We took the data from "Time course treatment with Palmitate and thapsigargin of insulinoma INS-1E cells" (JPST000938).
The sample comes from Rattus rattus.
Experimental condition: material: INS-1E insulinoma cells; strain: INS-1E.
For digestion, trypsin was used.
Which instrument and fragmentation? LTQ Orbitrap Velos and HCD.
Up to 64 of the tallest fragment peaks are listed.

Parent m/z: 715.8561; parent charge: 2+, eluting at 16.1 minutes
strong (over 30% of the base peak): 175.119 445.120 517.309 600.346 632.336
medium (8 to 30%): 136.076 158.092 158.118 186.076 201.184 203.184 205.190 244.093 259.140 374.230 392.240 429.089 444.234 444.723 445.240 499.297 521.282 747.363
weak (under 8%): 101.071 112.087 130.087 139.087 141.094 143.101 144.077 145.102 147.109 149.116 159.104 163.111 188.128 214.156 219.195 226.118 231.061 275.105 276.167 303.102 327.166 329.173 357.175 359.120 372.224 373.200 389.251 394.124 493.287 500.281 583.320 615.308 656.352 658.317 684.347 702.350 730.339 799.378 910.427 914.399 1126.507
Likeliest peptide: (itraq8)-SEYN(deam)DQLTR (confident)
Mods: an iTRAQ 8-plex tag on the N-terminus and deamidation on N4; Molecular formula: C53[13C]7H95N16[15N]O23; Monoisotopic mass: 1429.6992 Da; Precursor mass error: -1.1 ppm; Share of listed intensity explained: 47%; Measured neutral mass: 1429.698 Da
Fragment ions:
| m/z | ion |
|---|---|
| 517.31 | y4+ |
| 175.12 | y1+ |
| 632.34 | y5+ |
| 158.09 | y1-NH3+ |
| 747.36 | y6+ |
| 244.09 | internal-DQ |
| 259.14 | y2-NH3+ |
| 521.28 | b2+ |
| 136.08 | Y immonium |
| 499.30 | y4-H2O+ |
| 392.24 | b1+ |
| 359.12 | internal-N(deam)DQ |
| 276.17 | y2+ |
| 910.43 | y7+ |
| 500.28 | y4-NH3+ |
| 394.12 | internal-YN(deam)D |
| 231.06 | internal-N(deam)D |
| 914.40 | b5+ |
| 389.25 | y3+ |
| 684.35 | b3+ |
| 372.22 | y3-NH3+ |
| 730.34 | y6-NH3+ |
| 493.29 | a2+ |
| 101.07 | Q immonium |
| 799.38 | b4+ |
| 112.09 | R-NH3 immonium |
| 615.31 | y5-NH3+ |
| 357.18 | internal-DQL |
| 656.35 | a3+ |